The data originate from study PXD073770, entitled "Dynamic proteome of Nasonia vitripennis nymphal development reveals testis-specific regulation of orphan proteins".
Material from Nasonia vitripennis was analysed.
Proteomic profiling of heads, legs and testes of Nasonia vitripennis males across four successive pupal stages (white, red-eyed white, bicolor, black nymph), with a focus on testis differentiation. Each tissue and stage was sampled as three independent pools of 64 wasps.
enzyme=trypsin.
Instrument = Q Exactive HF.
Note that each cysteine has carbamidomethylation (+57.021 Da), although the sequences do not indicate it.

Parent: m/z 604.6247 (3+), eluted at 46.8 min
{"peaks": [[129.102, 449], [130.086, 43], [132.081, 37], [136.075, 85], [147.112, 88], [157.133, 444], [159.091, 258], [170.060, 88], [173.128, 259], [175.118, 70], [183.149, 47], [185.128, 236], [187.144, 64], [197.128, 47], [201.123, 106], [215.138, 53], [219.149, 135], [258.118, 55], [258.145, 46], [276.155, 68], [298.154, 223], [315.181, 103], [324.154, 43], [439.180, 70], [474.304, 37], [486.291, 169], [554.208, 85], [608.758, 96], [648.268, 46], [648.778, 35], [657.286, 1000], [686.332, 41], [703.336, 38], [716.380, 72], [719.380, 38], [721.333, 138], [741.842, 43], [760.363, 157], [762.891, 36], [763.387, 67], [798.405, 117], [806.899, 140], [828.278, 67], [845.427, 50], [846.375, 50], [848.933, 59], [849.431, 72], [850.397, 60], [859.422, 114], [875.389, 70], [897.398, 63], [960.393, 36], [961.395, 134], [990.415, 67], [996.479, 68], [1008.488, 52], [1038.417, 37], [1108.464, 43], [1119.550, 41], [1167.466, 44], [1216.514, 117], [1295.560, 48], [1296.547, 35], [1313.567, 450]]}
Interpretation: LAWKPPEDDGGCPIEK, almost certain, 99%
Elemental formula: C80H122N20O26S | Error: -2.0 ppm | Matched intensity: 60% | Stretches of unproven order: L1-A2, P6-E7, G11-C12, P13-I14
Fragment annotation: y12^2 = 657.286; y12 = 1313.567; y1-H2O = 129.102; a2 = 157.133; W immonium = 159.091; b2 = 185.128; y4 = 486.291; y7 = 760.363; y13^2 = 721.333; y11 = 1216.514; internal WK = 315.181; y11^2 = 608.758; y1 = 147.112; internal PPEDD = 554.208; internal PPED = 439.180; y8 = 875.389; y2 = 276.155; y9 = 990.415; y12-H2O = 1295.560; y2-H2O = 258.145; internal PPE = 324.154; y1-NH3 = 130.086; y6 = 703.336; y12-NH3 = 1296.547; y12-NH3^2 = 648.778